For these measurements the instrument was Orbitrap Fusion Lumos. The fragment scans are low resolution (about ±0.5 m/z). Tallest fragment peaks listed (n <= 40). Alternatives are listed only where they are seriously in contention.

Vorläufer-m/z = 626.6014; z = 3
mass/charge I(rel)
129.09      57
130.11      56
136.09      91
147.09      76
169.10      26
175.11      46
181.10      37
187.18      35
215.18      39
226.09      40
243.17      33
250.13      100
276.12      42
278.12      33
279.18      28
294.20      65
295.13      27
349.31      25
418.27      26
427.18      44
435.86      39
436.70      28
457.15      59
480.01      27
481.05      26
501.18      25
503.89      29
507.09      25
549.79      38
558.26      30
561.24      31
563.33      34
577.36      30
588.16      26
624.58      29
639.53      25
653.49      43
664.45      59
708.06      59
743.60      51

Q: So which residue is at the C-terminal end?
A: Lysine (K).

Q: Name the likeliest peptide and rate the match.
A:
- QS[+79.9663]PASPDRDYSHYFK, very strong

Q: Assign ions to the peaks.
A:
129.09  y1-H2O
136.09  Y immonium
147.09  y1
276.12  y2-H2O or b5²⁺
294.20  y2
457.15  y3
480.01  y7²⁺
558.26  y8²⁺
577.36  y4-NH3
664.45  y10²⁺
708.06  y11²⁺
743.60  y12²⁺

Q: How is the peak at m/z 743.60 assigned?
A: The peak at m/z 743.60 is assigned to y12²⁺, which represents the last 12 residues (ASPDRDYSHYFK), charge 2+.